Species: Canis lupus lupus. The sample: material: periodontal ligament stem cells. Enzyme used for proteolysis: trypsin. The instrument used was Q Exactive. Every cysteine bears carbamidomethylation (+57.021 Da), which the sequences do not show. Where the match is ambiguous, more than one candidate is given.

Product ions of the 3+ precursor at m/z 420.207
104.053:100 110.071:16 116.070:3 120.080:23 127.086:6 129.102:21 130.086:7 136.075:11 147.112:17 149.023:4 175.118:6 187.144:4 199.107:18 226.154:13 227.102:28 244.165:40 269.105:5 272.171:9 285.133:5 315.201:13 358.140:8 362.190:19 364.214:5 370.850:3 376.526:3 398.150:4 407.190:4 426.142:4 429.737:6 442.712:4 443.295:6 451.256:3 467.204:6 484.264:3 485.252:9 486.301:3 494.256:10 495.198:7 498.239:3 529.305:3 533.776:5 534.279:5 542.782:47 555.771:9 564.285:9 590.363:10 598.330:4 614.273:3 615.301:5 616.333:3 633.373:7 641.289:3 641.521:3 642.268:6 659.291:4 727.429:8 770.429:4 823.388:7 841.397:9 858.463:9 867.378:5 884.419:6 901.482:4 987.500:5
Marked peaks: none
Assignment: none found
Observed mass: 1257.599 Da